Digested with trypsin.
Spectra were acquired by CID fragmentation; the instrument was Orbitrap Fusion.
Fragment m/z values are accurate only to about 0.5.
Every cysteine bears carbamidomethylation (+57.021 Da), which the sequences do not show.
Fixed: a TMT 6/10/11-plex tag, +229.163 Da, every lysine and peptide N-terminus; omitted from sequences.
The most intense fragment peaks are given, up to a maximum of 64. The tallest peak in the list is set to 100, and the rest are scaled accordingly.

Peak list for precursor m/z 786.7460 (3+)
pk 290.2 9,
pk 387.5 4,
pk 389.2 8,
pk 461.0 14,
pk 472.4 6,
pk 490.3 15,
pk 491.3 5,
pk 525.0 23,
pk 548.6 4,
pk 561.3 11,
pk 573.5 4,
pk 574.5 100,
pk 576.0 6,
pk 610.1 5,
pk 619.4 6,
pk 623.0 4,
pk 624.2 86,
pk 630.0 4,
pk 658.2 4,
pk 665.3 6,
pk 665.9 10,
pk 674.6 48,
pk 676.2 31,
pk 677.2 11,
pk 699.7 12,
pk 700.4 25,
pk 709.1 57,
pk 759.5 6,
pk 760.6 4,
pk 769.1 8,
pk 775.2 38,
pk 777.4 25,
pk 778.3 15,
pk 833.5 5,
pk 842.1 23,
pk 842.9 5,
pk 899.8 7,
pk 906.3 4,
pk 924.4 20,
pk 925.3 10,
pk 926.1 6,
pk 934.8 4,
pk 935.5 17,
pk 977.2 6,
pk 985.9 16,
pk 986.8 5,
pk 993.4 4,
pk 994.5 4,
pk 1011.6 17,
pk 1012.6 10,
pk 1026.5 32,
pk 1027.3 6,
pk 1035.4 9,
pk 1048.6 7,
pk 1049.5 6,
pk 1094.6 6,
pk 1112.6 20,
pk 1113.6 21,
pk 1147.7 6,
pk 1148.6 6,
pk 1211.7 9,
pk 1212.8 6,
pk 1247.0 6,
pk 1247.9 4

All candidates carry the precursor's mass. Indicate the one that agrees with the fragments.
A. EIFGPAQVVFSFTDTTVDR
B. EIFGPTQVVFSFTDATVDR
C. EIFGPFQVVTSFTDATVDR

Selected: C, EIFGPFQVVTSFTDATVDR.

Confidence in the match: high
Fragment assignments: y2 +DR at 290.2, y3 +V at 389.2, y4 +T at 490.3, y5 +A at 561.3, y6 +D at 676.2, y7 +T at 777.4, y8 +F at 924.4, y9 +S at 1011.6, y10 +T at 1112.6, y11 +V at 1211.7, b3 +EIF at 619.4, b6 2+ +GPF at 461.0, b7 +Q at 1048.6, b7 2+ at 525.0, b8 +V at 1147.7, b8 2+ at 574.5, b9 2+ +V at 624.2, b10 2+ +T at 674.6, b16 2+ at 985.9, b17 2+ +V at 1035.4, b11-H2O 2+ at 709.1, b17-H2O 2+ at 1026.5, b13 2+ or y15 2+ at 842.1, y4 isotope at 491.3, y6 isotope at 677.2, y7 isotope at 778.3, y8 isotope at 925.3, y9 isotope at 1012.6, b7 isotope at 1049.5, y11 isotope at 1212.8